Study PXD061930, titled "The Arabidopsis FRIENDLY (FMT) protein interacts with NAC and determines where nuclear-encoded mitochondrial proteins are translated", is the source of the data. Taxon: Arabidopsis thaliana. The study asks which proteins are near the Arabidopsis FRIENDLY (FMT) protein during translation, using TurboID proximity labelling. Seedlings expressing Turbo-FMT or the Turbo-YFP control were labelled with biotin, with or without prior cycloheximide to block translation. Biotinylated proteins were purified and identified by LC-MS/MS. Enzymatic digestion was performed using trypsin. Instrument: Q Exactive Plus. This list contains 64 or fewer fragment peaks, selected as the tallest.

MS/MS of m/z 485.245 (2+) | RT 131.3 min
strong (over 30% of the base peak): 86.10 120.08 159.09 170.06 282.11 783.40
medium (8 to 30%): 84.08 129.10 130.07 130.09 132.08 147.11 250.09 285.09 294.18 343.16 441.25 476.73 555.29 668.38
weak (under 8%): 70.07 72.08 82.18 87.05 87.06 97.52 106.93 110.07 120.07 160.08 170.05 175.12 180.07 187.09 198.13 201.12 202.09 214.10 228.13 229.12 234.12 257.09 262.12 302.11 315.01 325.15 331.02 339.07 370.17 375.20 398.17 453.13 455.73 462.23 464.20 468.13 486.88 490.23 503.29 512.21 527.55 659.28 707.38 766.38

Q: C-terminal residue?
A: K = lysine.

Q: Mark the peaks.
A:
- y1, 147.11
- y2, 294.18
- y3, 441.25
- y4, 555.29
- y5, 668.38
- y6, 783.40
- b2, 302.11
- y1-18, 129.10
- y1-17, 130.09
- y6-17, 766.38
- b4-17, 512.21
- b5-17, 659.28
- p-17^2, 476.73
- internal-DL-28, 201.12
- internal-LN, 228.13
- internal-DL, 229.12
- internal-NF-28, 234.12
- internal-NF, 262.12
- internal-DLN, 343.16
- internal-LNF, 375.20
- internal-DLNF, 490.23
- imm. K-17, 84.08
- imm. L/I, 86.10
- imm. N, 87.06
- imm. F, 120.08
- imm. W, 159.09

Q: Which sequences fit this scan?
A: WDLNFFK (prob. 99%)

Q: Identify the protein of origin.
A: Serine aminopeptidase S33 domain-containing protein (Q9LUH4), residues 590 to 596 (not unique: other genes encoding it, 6).

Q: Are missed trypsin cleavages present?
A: Missed sites: 0.